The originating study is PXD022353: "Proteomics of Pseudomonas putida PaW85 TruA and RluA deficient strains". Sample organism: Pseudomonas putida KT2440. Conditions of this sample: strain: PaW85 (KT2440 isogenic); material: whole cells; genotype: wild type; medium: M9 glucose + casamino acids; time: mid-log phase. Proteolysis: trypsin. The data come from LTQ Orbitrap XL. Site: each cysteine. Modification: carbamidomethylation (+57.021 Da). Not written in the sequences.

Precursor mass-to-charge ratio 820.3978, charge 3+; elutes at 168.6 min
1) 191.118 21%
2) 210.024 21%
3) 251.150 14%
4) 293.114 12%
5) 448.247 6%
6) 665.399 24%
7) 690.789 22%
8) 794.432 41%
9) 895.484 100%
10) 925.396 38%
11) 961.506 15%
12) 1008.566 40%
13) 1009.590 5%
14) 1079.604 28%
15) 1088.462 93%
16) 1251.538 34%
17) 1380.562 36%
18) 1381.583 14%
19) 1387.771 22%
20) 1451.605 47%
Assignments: y_5 = 665.399, y_6 = 794.432, y_7 = 895.484, y_7++ = 448.247, y_8 = 1008.566, y_9 = 1079.604, b_7 = 925.396, b_8 = 1088.462, b_9 = 1251.538, b_10 = 1380.562, b_10++ = 690.789, b_11 = 1451.605, a_2 = 191.118, internal YE = 293.114
Sequence: AFEERYEYYEALTEYNKIK, very likely
Mods: none
Calculated mass: 2458.1693 Da
Error: +0.9 ppm
Intensity explained: 86%
Bonds covered: 8 of 18
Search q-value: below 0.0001
Protein match: Ribonucleoside-diphosphate reductase (nrdA, Q88NM8)
Position in protein: 519-537
Protein's organism: Pseudomonas putida